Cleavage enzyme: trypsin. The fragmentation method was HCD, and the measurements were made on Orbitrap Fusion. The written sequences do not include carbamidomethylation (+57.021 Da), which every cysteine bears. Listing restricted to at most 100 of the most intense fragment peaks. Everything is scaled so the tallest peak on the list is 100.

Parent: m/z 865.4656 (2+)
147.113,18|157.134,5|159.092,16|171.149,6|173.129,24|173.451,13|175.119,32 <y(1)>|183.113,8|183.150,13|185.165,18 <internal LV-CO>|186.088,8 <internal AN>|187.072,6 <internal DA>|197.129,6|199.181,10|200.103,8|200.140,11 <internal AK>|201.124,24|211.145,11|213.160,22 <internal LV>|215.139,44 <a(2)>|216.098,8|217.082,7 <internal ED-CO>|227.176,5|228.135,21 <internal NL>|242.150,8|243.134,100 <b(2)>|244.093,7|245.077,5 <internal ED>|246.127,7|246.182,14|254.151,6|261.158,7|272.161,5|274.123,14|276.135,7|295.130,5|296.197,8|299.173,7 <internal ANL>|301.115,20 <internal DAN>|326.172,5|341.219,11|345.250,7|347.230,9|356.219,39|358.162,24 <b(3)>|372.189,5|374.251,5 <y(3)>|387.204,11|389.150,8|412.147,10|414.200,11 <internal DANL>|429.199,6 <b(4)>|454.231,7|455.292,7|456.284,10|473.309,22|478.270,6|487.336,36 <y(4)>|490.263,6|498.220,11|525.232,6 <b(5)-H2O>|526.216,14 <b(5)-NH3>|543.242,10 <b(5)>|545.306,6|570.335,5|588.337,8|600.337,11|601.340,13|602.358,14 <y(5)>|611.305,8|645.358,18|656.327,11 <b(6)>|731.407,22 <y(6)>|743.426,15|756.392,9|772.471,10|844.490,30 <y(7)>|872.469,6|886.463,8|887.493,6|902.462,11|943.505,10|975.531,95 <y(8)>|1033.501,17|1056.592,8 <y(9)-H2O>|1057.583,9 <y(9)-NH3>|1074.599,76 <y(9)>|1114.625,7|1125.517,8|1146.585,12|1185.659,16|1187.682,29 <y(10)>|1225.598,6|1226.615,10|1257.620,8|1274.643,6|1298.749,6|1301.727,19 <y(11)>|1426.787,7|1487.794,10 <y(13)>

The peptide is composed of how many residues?
Its length is 15 residues.

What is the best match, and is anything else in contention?
LEDANLVMIEDLAKR - 0.99
Likely interfering peptide: LELVQLMEQGDQVVK, 2+, precursor 864.97. Ions: y(1) 147.113, y(2) 246.182, y(3) 345.250, b(3) 356.219, y(4) 473.309, y(5) 588.337, y(6) 645.358, y(8) 902.462, y(9) 1033.501, y(10) 1146.585, y(11) 1274.643